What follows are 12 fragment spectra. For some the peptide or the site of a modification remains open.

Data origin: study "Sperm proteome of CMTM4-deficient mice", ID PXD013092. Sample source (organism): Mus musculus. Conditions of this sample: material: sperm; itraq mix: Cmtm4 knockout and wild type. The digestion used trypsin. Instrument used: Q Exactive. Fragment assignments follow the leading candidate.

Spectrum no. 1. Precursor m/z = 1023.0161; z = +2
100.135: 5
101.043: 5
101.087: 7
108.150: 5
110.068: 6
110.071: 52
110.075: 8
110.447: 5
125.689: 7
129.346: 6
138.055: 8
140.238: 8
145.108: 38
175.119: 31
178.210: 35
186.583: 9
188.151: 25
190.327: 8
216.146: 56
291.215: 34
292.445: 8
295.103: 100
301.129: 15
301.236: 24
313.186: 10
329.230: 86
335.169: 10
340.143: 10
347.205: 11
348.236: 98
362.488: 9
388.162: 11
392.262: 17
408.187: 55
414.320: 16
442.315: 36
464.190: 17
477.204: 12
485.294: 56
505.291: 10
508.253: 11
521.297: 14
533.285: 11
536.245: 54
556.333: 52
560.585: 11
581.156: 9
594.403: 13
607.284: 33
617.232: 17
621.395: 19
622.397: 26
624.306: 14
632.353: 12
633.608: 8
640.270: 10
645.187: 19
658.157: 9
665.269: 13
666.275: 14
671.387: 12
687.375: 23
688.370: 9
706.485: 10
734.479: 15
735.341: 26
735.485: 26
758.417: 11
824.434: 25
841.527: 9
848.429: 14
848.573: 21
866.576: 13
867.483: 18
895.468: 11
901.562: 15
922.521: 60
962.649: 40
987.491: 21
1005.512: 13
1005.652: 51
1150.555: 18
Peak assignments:
y1 +K(itraq4): 291.215
y2 +G: 348.236
y3 +H: 485.294
y4 +A: 556.333
y5 +M: 687.375
y6 +H: 824.434
y7 +Y: 987.491
y8 +Y: 1150.555
b1 +(itraq4)-A: 216.146
b2 +L: 329.230
b3 +L: 442.315
b5 +NN(deam): 671.387
b6 +S: 758.417
b7 +H: 895.468
a1: 188.151
a2: 301.236
a3: 414.320
a7: 867.483
internal HMA: 340.143
internal SHY: 388.162
internal HYY: 464.190
internal HMAH: 477.204
immonium H: 110.071
cleaved tag: 145.108
Best match: (itraq4)-ALLNN(deam)SHYYHMAHGK(itraq4) - 85%; else (itraq4)-ALLN(deam)NSHYYHMAHGK(itraq4) - 15%
Intensity explained: 42%
Bonds covered: 13 of 14
Protein's organism: Mus musculus
Stretches of unproven order: N4-N5

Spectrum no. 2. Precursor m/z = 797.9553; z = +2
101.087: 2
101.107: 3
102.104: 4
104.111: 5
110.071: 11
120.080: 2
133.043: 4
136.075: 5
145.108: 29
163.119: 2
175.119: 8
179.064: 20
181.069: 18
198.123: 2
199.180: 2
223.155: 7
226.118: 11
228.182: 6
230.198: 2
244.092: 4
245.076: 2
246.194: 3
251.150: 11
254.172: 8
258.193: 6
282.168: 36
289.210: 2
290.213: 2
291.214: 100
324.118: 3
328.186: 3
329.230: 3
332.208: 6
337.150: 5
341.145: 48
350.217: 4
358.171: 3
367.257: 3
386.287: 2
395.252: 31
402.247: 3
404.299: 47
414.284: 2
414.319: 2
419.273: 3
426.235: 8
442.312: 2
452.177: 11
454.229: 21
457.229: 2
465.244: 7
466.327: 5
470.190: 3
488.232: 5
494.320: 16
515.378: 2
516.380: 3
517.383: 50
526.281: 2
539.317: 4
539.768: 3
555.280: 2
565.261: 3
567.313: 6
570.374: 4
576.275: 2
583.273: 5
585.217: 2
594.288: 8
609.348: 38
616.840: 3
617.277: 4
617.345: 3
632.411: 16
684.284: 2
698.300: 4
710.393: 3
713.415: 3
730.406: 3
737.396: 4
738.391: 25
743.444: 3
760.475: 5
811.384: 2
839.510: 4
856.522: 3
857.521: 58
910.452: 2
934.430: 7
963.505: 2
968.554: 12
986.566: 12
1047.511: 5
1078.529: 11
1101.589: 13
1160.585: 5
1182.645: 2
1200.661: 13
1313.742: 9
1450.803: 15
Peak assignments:
y1 +K(itraq4): 291.214
y2 +I: 404.299
y3 +L: 517.383
y4 +N(deam): 632.411
y5 +Q: 760.475
y6 +P: 857.521
y7 +E: 986.566
y8 +D: 1101.589
y9 +V: 1200.661
y10 +L: 1313.742
b1 +(itraq4)-H: 282.168
b2 +L: 395.252
b3 +V: 494.320
b4 +D: 609.348
b5 +E: 738.391
b7 +PQ: 963.505
b8 +N(deam): 1078.529
b8 2+: 539.768
y2-H2O: 386.287
y5-NH3: 743.444
y7-H2O: 968.554
y9-H2O: 1182.645
a1: 254.172
a2: 367.257
a3: 466.327
a5: 710.393
internal PQ-CO: 198.123
internal PQ: 226.118
internal QN(deam): 244.092
internal DE: 245.076
internal LVD: 328.186
internal PQN(deam): 341.145
internal PQN(deam)L: 454.229
internal LVDE: 457.229
internal DEPQ: 470.190
internal PQN(deam)LI: 567.313
immonium H: 110.071
cleaved tag: 145.108
Best match: (itraq4)-HLVDEPQN(deam)LIK(itraq4) - 99%
Intensity explained: 70%
Bonds covered: 10 of 10
Protein's organism: Bos taurus
Stretches of unproven order: none

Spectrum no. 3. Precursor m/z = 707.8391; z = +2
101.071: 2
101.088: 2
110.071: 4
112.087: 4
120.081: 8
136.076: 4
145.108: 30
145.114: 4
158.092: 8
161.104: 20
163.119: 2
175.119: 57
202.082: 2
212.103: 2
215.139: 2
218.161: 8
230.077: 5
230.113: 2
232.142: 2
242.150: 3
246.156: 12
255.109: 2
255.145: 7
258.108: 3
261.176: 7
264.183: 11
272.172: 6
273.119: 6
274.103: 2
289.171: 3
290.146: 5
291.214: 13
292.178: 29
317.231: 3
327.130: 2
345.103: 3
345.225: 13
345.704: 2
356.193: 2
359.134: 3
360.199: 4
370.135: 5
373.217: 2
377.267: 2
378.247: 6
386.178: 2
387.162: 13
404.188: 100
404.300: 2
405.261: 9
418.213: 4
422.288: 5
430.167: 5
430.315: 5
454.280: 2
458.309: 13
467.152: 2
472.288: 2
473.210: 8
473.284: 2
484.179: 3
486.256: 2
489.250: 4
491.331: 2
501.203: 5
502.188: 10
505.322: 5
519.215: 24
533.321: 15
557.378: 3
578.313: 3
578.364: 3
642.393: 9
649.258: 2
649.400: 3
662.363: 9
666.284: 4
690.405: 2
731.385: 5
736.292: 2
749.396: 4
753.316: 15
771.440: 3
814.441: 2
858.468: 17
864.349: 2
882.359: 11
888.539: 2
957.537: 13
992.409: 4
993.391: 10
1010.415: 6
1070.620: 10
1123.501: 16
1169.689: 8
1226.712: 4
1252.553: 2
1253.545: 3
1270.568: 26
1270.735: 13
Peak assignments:
y1 +R: 175.119
y2 +D: 290.146
y3 +N: 404.188
y4 +N(deam): 519.215
y5 +F: 666.284
y6 +S: 753.316
y7 +E: 882.359
y8 +Q: 1010.415
y9 +L: 1123.501
b1 +(itraq4)-F: 292.178
b2 +L: 405.261
b3 +Q: 533.321
b4 +E: 662.363
b5 +S: 749.396
y1-NH3: 158.092
y2-NH3: 273.119
y3-H2O: 386.178
y3-NH3: 387.162
y4-H2O: 501.203
y4-NH3: 502.188
y5-NH3: 649.258
y6-NH3: 736.292
y7-H2O: 864.349
y8-H2O: 992.409
y8-NH3: 993.391
b5-H2O: 731.385
a1: 264.183
a2: 377.267
a3: 505.322
internal N(deam)N-CO: 202.082
internal N(deam)N: 230.077
internal QE-CO: 230.113
internal LQ: 242.150
internal QE: 258.108
internal N(deam)ND: 345.103
immonium Q: 101.071
immonium R-NH3: 112.087
immonium F: 120.081
cleaved tag: 145.108
Best match: (itraq4)-FLQESFN(deam)NDR - 99%
Intensity explained: 58%
Bonds covered: 9 of 9
Stretches of unproven order: none

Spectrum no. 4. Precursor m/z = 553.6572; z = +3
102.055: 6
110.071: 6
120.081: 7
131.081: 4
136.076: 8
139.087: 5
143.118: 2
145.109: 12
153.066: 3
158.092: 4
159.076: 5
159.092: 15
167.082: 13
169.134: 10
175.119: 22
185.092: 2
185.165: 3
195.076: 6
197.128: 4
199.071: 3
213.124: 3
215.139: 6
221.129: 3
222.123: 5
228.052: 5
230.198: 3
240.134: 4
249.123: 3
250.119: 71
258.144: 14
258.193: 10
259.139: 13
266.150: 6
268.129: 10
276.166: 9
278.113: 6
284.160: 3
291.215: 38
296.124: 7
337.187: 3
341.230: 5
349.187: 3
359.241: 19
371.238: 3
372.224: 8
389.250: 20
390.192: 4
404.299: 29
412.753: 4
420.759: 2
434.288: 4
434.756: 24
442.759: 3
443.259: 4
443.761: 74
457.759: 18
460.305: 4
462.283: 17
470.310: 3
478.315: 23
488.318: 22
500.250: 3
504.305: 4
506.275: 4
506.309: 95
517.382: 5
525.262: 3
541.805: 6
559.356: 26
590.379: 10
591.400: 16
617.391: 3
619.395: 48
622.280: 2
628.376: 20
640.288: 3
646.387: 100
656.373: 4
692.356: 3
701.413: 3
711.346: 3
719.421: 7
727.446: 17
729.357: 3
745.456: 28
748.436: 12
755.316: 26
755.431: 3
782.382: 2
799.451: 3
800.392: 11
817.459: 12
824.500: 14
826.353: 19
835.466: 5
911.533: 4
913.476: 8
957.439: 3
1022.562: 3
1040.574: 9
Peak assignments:
y1 +R: 175.119
y2 +T: 276.166
y3 +I: 389.250
y4 +V: 488.318
y5 +A: 559.356
y6 +S(-h2o): 628.376
y7 +V: 727.446
y8 +P: 824.500
y8 2+: 412.753
y9 +S: 911.533
y10 +E: 1040.574
b1 +(itraq4)-I: 258.193
b2 +T: 359.241
b3 +F: 506.309
b4 +I: 619.395
b5 +E: 748.436
b6 +S: 835.466
y1-NH3: 158.092
y2-NH3: 259.139
y3-H2O: 371.238
y3-NH3: 372.224
y4-H2O: 470.310
y10-H2O: 1022.562
b2-H2O: 341.230
b6-H2O: 817.459
a1: 230.198
a3: 478.315
a4: 591.400
internal VS(-h2o)A-H2O: 222.123
internal VS(-h2o)A: 240.134
internal PVS(-h2o): 266.150
internal SPV: 284.160
internal PVS(-h2o)A: 337.187
immonium E: 102.055
immonium F: 120.081
cleaved tag: 145.109
Best match: (itraq4)-ITFIESPVS(-h2o)AVITR - 45%

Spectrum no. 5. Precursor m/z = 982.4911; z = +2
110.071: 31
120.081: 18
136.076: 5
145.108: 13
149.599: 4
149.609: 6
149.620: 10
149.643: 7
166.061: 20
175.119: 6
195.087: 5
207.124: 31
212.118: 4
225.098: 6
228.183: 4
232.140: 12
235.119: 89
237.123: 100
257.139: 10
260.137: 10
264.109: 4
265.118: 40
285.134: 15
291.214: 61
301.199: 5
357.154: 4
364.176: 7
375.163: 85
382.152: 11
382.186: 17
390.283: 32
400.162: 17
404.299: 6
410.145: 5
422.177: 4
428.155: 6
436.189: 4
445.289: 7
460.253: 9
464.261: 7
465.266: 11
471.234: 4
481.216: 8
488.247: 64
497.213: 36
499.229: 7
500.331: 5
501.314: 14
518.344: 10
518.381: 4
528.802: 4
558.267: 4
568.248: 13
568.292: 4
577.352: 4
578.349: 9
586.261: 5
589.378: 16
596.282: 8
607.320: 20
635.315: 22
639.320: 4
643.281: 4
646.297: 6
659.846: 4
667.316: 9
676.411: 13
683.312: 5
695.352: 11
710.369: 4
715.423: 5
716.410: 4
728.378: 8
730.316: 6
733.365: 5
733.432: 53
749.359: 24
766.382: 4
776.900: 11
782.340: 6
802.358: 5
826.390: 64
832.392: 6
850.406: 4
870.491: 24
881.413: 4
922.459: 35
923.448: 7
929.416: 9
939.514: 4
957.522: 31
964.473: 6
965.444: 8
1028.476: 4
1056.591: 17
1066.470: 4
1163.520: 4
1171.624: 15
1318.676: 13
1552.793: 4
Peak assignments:
y1 +K(itraq4): 291.214
y2 +V: 390.283
y3 +Q: 518.344
y4 +A: 589.378
y5 +S: 676.411
y6 +G: 733.432
y7 +H: 870.491
y8 +S: 957.522
y9 +V: 1056.591
y9 2+: 528.802
y10 +D: 1171.624
y11 +F: 1318.676
y11 2+: 659.846
y12 2+ +H: 728.378
y13 +P: 1552.793
y13 2+: 776.900
b2 +TY: 265.118
b5 +FPH: 646.297
y3-H2O: 500.331
y3-NH3: 501.314
y6-H2O: 715.423
y6-NH3: 716.410
y8-H2O: 939.514
y15-NH3 2+: 923.448
a2: 237.123
internal FPH: 382.186
internal HFD: 400.162
internal PHFD: 497.213
internal HFDV: 499.229
internal PHFDV: 596.282
internal PHFDVS: 683.312
immonium H: 110.071
immonium F: 120.081
immonium Y: 136.076
cleaved tag: 145.108
Best match: TYFPHFDVSHGSAQVK(itraq4) - 99%
Intensity explained: 45%
Bonds covered: 14 of 15
Stretches of unproven order: T1-Y2

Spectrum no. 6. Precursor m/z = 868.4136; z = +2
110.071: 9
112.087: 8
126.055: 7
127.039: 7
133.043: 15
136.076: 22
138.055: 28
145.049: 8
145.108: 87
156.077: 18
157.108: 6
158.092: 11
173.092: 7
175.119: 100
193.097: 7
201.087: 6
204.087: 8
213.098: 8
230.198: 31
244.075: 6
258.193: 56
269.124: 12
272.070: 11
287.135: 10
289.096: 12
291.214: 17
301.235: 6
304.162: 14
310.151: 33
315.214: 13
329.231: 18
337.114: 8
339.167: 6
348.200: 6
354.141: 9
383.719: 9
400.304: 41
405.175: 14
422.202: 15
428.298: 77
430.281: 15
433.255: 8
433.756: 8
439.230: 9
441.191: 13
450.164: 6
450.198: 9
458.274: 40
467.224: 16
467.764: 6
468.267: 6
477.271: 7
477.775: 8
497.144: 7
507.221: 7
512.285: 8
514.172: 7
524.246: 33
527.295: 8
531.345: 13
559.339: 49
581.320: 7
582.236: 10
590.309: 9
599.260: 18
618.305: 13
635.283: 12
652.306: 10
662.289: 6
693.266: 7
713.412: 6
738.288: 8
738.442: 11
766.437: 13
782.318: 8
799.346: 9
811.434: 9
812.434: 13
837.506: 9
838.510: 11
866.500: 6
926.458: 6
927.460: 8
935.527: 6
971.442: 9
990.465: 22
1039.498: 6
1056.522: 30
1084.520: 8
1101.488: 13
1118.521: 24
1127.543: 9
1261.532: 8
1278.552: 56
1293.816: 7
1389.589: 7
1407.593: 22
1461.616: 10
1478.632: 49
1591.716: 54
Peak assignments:
y1 +R: 175.119
y2 +E: 304.162
y3 +Y: 467.224
y4 +G: 524.246
y5 +Q: 652.306
y8 +D(-h2o)QL: 990.465
y9 +Q: 1118.521
y10 +C(cam): 1278.552
y11 +E: 1407.593
y12 +A: 1478.632
b1 +(itraq4)-L: 258.193
b2 +A: 329.231
b3 +E: 458.274
b4 +C(cam): 618.305
b7 +QD(-h2o)Q: 971.442
b8 +L: 1084.520
y1-H2O: 157.108
y1-NH3: 158.092
y2-NH3: 287.135
y3-NH3: 450.198
y4-NH3: 507.221
y5-NH3: 635.283
y9-NH3: 1101.488
y10-NH3: 1261.532
y11-H2O: 1389.589
y12-NH3: 1461.616
a1: 230.198
a2: 301.235
a3: 430.281
a4: 590.309
a8: 1056.522
internal AE-CO: 173.092
internal AE: 201.087
internal C(cam)Q: 289.096
internal D(-h2o)QL: 339.167
internal QD(-h2o)Q: 354.141
internal C(cam)QD(-h2o)Q: 514.172
immonium R-NH3: 112.087
immonium C(cam): 133.043
immonium Y: 136.076
cleaved tag: 145.108
Best match: (itraq4)-LAEC(cam)QD(-h2o)QLQGYER - 85%
Intensity explained: 53%
Bonds covered: 11 of 12
Protein's organism: Mus musculus
Stretches of unproven order: D6-Q7

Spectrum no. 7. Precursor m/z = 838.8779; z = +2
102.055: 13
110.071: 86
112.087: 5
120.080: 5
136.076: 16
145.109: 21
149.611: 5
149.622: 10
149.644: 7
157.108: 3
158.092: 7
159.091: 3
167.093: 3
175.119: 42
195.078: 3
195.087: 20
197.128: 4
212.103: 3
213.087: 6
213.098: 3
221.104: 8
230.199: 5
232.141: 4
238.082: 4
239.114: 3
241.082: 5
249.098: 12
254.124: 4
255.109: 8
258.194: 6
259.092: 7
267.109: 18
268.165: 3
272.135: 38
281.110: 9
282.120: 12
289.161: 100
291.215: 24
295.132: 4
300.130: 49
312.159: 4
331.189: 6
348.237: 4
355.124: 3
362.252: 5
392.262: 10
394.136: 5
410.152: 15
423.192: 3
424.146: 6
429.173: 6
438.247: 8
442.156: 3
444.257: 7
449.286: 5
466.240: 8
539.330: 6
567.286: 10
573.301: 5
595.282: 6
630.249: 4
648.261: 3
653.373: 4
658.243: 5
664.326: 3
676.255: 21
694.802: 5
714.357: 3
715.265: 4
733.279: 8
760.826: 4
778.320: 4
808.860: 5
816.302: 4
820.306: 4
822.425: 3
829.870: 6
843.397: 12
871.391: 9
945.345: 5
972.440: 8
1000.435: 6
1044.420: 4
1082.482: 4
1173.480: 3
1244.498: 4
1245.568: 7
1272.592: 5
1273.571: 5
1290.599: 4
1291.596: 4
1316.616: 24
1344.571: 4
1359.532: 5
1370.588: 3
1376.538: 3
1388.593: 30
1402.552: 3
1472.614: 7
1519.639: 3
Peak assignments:
y1 +R: 175.119
y2 +N: 289.161
y9: 1082.482
b1 +(itraq4)-L: 258.194
b3 +GE(na): 466.240
b4 +E: 595.282
b6 +FE: 871.391
b7 +E: 1000.435
b10 +TTA: 1273.571
b11 +D: 1388.593
y1-H2O: 157.108
y1-NH3: 158.092
y2-NH3: 272.135
y12-NH3: 1402.552
b11-H2O: 1370.588
a1: 230.199
a3: 438.247
a4: 567.286
a6: 843.397
a7: 972.440
a10: 1245.568
precursor-H2O 2+: 829.870
immonium E: 102.055
immonium R-NH3: 112.087
immonium F: 120.080
cleaved tag: 145.109
Best match: (itraq4)-LGEEFEETTADNR and a sodium ion in place of a proton (+21.982 Da), position not fixed by the fragments - 90%

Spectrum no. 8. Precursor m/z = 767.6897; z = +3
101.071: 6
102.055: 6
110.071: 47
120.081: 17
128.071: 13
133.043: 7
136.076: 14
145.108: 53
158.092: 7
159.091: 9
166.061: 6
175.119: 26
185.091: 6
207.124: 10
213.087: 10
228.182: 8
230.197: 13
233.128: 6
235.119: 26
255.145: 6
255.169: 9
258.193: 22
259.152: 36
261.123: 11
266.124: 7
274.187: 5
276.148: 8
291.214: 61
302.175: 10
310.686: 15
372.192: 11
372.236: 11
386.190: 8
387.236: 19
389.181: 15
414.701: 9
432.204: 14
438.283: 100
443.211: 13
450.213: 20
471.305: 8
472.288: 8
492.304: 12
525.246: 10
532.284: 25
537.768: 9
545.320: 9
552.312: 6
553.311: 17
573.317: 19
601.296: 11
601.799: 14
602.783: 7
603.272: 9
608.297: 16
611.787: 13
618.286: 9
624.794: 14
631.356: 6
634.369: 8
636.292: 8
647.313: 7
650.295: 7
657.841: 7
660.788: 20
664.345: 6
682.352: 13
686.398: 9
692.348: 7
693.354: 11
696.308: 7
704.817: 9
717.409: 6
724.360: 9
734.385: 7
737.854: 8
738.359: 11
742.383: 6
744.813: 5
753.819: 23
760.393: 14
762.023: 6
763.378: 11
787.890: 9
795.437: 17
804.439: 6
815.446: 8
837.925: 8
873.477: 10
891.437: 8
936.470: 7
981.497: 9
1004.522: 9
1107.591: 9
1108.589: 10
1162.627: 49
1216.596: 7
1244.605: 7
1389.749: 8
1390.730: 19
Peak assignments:
y1 +K(itraq4): 291.214
y2 +F: 438.283
y3 +D: 553.311
y4 +E: 682.352
y5 +I: 795.437
y7 +AD: 981.497
b1 +(itraq4)-I: 258.193
b2 +E: 387.236
b3 +W: 573.317
b4 +L: 686.398
b8 2+: 603.272
b9 2+ +D: 660.788
b10 2+ +A: 696.308
b11 2+ +D: 753.819
y1-NH3: 274.187
y4-H2O: 664.345
b11-H2O 2+: 744.813
a1: 230.197
a3: 545.320
precursor-NH3 3+: 762.023
immonium Q: 101.071
immonium E: 102.055
immonium H: 110.071
immonium F: 120.081
immonium W: 159.091
cleaved tag: 145.108
Best match: (itraq4)-IEWLESHQDADIEDFK(itraq4) with a calcium ion in place of two protons (+37.947 Da) (unlocalised) - 90%
Protein's organism: Mus musculus

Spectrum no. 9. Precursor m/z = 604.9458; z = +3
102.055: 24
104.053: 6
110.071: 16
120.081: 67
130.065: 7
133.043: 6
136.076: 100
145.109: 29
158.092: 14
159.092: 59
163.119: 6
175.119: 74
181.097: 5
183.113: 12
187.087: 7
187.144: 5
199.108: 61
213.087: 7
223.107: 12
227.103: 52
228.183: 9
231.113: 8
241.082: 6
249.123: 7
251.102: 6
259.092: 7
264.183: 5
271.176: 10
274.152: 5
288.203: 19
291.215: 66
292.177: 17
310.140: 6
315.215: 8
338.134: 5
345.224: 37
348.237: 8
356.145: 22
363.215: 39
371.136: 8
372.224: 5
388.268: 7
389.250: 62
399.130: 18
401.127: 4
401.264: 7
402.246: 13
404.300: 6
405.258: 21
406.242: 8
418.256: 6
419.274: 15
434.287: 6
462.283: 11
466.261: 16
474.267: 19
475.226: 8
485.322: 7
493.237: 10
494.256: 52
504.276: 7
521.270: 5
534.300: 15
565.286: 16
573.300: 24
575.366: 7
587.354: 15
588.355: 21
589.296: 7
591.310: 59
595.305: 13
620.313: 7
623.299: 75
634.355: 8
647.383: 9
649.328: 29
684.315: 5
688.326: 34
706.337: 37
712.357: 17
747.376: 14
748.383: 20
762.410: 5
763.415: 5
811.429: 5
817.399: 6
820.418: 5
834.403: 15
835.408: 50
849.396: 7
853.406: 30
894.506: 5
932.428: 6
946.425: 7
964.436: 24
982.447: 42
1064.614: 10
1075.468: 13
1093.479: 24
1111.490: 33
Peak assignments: none
Best match: unassigned

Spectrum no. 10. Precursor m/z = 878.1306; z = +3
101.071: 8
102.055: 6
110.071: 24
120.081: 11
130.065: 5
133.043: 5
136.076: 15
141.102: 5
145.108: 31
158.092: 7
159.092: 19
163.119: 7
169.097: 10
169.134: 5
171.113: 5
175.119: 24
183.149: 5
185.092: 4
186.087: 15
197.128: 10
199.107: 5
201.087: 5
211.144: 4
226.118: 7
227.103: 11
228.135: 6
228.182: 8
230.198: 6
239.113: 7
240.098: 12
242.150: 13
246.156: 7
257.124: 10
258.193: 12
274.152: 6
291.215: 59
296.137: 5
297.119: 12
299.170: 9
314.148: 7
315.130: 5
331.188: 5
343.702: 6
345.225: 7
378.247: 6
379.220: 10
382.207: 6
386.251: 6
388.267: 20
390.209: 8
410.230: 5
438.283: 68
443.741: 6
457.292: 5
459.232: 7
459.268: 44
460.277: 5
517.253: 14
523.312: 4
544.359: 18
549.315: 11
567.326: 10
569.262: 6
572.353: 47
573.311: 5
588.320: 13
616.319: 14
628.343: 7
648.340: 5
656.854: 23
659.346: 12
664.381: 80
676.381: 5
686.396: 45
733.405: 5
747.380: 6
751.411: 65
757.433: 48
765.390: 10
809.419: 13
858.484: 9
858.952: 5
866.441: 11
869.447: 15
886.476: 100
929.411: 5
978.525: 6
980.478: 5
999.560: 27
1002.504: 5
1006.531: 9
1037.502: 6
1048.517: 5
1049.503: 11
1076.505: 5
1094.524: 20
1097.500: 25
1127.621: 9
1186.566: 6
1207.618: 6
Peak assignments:
y1 +K(itraq4): 291.215
y2 +F: 438.283
y3 +E: 567.326
y4 +P: 664.381
y5 +S: 751.411
y6 +N(deam): 866.441
y7 +N: 980.478
y8 +G: 1037.502
y9 +G: 1094.524
y10 +L: 1207.618
b1 +(itraq4)-I: 258.193
b2 +S: 345.225
b3 +N: 459.268
b4 +I: 572.353
b5 +N: 686.396
b6 +A: 757.433
b7 +E: 886.476
b8 +I: 999.560
b9 +Q: 1127.621
y3-H2O: 549.315
y5-H2O: 733.405
y9-H2O: 1076.505
b7-NH3: 869.447
a1: 230.198
a4: 544.359
a7: 858.484
internal NA-CO: 158.092
internal GL: 171.113
internal SP: 185.092
internal NA: 186.087
internal PE-CO: 199.107
internal AE: 201.087
internal PE: 227.103
internal NI: 228.135
internal IQ: 242.150
internal QQ: 257.124
internal NAE-H2O: 297.119
internal INA: 299.170
internal QQG: 314.148
internal NAE: 315.130
immonium Q: 101.071
immonium E: 102.055
immonium F: 120.081
cleaved tag: 145.108
Best match: (itraq4)-ISNINAEIQQGLLGGNN(deam)SPEFK(itraq4) - 98%
Intensity explained: 64%
Bonds covered: 19 of 21
Protein's organism: Mus musculus
Stretches of unproven order: Q10-L12

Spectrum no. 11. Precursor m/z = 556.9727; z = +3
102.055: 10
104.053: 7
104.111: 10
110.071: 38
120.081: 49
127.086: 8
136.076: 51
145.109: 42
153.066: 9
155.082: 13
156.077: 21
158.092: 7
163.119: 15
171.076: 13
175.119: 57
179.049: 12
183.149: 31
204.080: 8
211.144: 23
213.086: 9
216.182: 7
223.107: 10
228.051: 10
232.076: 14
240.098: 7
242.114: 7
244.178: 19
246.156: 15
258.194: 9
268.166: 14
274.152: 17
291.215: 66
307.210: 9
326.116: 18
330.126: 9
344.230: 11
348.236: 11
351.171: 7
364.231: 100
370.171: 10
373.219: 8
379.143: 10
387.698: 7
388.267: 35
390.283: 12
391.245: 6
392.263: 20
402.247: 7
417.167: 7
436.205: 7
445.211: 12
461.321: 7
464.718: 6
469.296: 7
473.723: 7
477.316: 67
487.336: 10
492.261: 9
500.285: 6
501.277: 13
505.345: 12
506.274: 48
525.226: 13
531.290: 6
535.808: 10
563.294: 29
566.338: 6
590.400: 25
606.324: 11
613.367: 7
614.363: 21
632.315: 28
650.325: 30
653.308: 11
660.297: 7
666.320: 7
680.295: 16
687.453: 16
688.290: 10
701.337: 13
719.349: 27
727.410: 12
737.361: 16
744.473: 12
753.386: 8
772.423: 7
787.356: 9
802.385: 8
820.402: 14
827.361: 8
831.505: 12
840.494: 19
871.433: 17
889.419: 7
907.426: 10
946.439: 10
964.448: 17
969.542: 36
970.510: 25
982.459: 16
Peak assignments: none
Best match: not identified

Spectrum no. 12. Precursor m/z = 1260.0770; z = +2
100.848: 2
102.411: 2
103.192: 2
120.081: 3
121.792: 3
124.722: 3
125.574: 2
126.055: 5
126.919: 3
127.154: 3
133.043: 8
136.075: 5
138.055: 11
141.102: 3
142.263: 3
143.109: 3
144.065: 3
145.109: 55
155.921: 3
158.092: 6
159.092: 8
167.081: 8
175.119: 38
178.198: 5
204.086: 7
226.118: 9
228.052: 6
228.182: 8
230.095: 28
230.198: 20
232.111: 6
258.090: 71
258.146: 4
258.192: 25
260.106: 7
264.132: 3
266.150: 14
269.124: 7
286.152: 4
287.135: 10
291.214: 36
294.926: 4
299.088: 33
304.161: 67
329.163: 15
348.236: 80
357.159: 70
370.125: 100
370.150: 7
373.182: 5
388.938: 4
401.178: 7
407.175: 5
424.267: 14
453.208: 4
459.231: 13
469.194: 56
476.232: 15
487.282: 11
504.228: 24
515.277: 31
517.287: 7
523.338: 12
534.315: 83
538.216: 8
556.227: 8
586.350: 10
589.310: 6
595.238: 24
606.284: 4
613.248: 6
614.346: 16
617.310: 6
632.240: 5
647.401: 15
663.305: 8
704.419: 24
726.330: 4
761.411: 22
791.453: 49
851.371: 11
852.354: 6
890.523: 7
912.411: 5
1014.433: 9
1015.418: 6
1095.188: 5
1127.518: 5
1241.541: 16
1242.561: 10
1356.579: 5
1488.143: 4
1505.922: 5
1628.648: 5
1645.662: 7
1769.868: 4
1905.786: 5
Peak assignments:
y1 +R: 175.119
y2 +E: 304.161
y5 +TSN: 606.284
y6 +G: 663.305
y8 +GM: 851.371
y9 +Y: 1014.433
y10 +L: 1127.518
y11 +N: 1241.541
y12 +N(deam): 1356.579
y14 +C(cam)E: 1645.662
y16 +FI: 1905.786
b1 +(itraq4)-L: 258.192
b3 +PC(cam): 515.277
b4 +V: 614.346
b5 +F: 761.411
y1-NH3: 158.092
y2-H2O: 286.152
y2-NH3: 287.135
y3-NH3: 401.178
y14-NH3: 1628.648
a1: 230.198
a3: 487.282
a4: 586.350
internal PC(cam)V: 357.159
internal C(cam)VF: 407.175
internal PC(cam)VF: 504.228
internal PC(cam)VFI: 617.310
immonium F: 120.081
immonium C(cam): 133.043
immonium Y: 136.075
cleaved tag: 145.109
Best match: (itraq4)-LPC(cam)VFIC(cam)EN(deam)NLYGMGTSNER - 75%; else (itraq4)-LPC(cam)VFIC(cam)ENN(deam)LYGMGTSNER - 25%
Protein's organism: Mus musculus